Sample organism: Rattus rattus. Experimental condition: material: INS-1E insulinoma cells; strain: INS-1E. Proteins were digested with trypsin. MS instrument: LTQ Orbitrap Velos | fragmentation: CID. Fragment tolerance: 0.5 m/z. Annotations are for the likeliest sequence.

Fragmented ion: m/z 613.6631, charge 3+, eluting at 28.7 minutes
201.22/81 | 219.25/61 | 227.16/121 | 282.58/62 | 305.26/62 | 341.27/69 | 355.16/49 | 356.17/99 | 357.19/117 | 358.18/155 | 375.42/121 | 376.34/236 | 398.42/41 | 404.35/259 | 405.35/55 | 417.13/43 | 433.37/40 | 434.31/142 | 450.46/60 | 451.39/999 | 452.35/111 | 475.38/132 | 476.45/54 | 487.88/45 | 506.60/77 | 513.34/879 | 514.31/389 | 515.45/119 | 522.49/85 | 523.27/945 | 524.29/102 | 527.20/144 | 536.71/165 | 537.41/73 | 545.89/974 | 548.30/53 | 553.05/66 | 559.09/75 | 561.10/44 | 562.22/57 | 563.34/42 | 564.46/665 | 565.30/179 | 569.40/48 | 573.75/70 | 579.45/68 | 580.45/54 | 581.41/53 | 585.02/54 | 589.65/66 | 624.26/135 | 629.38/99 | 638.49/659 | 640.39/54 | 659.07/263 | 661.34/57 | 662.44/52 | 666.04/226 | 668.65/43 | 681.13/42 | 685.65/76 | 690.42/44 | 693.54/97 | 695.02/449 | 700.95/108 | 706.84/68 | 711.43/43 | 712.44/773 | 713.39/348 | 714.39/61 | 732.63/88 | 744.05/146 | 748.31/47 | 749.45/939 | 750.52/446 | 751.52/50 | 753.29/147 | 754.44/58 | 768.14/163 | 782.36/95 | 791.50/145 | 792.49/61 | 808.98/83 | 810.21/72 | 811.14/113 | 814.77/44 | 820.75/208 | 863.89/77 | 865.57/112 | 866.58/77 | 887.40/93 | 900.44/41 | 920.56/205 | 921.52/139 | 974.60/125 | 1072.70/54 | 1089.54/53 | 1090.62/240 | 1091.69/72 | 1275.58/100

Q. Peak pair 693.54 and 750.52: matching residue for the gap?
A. The two peaks differ by 56.98; this matches glycine (G), residue mass 57.02.

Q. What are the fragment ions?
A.
375.42  b4++
376.34  b1
434.31  y1-NH3
451.39  y1
452.35  y1 isotope
487.88  b6++
523.27  b2
524.29  b2 isotope
545.89  y7++
564.46  y2
565.30  y2 isotope
629.38  b9-H2O++
638.49  b9++
659.07  y9++
693.54  y3
695.02  b10++
732.63  y10++
749.45  b4
750.52  y4
751.52  y4 isotope
865.57  y5
866.58  y5 isotope
974.60  b6
1089.54  b7
1090.62  y7
1091.69  y7 isotope
1275.58  b9

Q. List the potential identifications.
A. [+304.2054]-AM[+15.9949]PEPQDGELK[+304.2054]
Posterior probability: 0.99

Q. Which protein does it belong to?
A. Vesicle amine transport 1-like (Vat1l, M0R3N4, Rattus norvegicus), residues 60 to 70.